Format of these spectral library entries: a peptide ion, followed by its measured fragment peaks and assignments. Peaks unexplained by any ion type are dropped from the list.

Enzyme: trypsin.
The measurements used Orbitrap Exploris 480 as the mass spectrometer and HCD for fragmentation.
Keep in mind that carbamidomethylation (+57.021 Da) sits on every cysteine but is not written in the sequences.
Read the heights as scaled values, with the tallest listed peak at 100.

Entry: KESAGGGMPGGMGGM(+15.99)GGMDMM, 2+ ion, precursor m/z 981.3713
718.317=100 = b8
1244.421=60 = y13
1060.453=20 = b12
1180.421=18 = y13-CH4SO
700.307=10 = b8-H2O
281.097=9 = y2
902.282=8 = y9
1321.532=8 = b15
872.385=8 = b10
104.053=7 = imm(M)
587.277=7 = b7
1174.490=7 = b14
1117.475=7 = b13
929.415=7 = b11
1226.417=6 = y13-H2O
219.080=6 = internal MD-CO
416.215=6 = b4
815.368=6 = b9
841.333=5 = b19++
1681.664=5 = b19
247.075=5 = internal MD
240.134=5 = b2-H2O
844.399=4 = a10
258.146=4 = b2
262.085=4 = internal GGM(+15.99)
1566.630=4 = b18
150.058=4 = y1
1147.375=3 = y12
361.120=3 = internal GGMD
1435.573=3 = b17
1378.556=3 = b16
Confidence: fairly confident, 95%

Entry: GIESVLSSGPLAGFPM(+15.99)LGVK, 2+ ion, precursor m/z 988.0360
1145.636=100 = y11
1376.734=100 = y14
1202.660=91 = y12
660.376=82 = y6
1489.809=76 = y15
468.245=74 = b5-H2O
864.463=69 = y8
1289.693=63 = y13
935.504=44 = y9
486.255=38 = b5
369.175=35 = b4-H2O
171.113=31 = b2
1312.724=31 = y14-CH4SO
1138.665=30 = y12-CH4SO
1425.816=25 = y15-CH4SO
387.188=24 = b4
458.260=21 = a5
300.155=21 = b3
581.328=21 = b6-H2O
1081.646=19 = y11-CH4SO
303.204=18 = y3
143.118=18 = a2
800.466=18 = y8-CH4SO
339.202=17 = internal GPLA
120.081=16 = imm(F)
596.379=16 = y6-CH4SO
807.432=15 = y7
147.112=15 = y1
102.055=14 = imm(E)
130.087=13 = y1-NH3
812.410=12 = b9-H2O
416.285=12 = y4
1315.695=12 = b14
Confidence: confident, 99%